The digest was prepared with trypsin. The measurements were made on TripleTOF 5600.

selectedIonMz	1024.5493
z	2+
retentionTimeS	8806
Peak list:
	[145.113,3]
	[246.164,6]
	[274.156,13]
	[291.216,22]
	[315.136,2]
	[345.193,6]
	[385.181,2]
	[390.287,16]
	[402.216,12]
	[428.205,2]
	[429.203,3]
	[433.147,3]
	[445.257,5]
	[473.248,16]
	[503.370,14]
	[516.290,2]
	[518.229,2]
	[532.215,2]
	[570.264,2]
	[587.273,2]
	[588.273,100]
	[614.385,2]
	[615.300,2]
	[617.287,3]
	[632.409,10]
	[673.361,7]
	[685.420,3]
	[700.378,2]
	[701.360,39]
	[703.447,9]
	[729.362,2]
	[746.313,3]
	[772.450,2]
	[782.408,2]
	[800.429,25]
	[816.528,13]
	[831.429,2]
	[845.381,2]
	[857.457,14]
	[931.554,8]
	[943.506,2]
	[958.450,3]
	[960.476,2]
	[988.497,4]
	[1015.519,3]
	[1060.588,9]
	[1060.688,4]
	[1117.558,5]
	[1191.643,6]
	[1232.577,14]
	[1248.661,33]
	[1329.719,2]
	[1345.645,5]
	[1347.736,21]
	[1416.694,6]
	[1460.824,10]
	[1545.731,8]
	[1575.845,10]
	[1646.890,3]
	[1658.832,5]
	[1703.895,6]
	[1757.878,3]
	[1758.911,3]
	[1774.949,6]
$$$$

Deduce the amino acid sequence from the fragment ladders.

Neutral mass 2047.084 Da (precursor m/z 1024.5493, 2+).

Beginning at water plus a proton (19.018), read the y ions from the C-terminus:
y1 291.216: +272.198 = K(+144.10)
y2 390.287: +99.071 = V
y3 503.370: +113.083 = L/I
y4 632.409: +129.039 = E
y5 703.447: +71.038 = A
y6 816.528: +113.081 = L/I
y7 931.554: +115.026 = D
y8 1060.588: +129.034 = E
y9 1191.643: +131.055 = M
y10 1248.661: +57.018 = G
y11 1347.736: +99.075 = V
y12 1460.824: +113.088 = L/I
y13 1575.845: +115.021 = D
y14 1646.890: +71.045 = A
y15 1703.895: +57.005 = G
y16 1774.949: +71.054 = A
End of the y ladder to MH+: 273.14 = E with the terminal +144.10

From a start of one proton (1.007), the b ions read from the N-terminal end:
b1 274.156: +273.149 = E with the terminal +144.10
b2 345.193: +71.037 = A
b3 402.216: +57.023 = G
b4 473.248: +71.032 = A
b5 588.273: +115.025 = D
b6 701.360: +113.087 = L/I
b7 800.429: +99.069 = V
b8 857.457: +57.028 = G
b9 988.497: +131.040 = M
b11 1232.577: +244.080 = a gap (could be D + E, or M(+15.99) + P, in either order)
b12 1345.645: +113.068 = L/I
b13 1416.694: +71.049 = A
b14 1545.731: +129.037 = E
b15 1658.832: +113.101 = L/I
Delta mass, final b ion to full peptide (MH+ minus water): 371.25 = a gap (could be K(+144.10) + V, in either order)

We match the spectrum to [iTRAQ4plex]-EAGADIVGMEDLAELVK[iTRAQ4plex], calculated mass 2047.075 Da. Telling L from I takes more than these masses.

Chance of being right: 99%
Annotation: y1 291.216; y2 390.287; y3 503.370; y4 632.409; y5 703.447; y6 816.528; y7 931.554; y8 1060.588; y9 1191.643; y10 1248.661; y11 1347.736; y12 1460.824; y13 1575.845; y14 1646.890; y15 1703.895; y16 1774.949; b1 274.156; b2 345.193; b3 402.216; b4 473.248; b5 588.273; b6 701.360; b7 800.429; b8 857.457; b9 988.497; b11 1232.577; b12 1345.645; b13 1416.694; b14 1545.731; b15 1658.832; b16 1757.878; y11-H2O 1329.719; b5-H2O 570.264; b7-H2O 782.408; a4 445.257; a6 673.361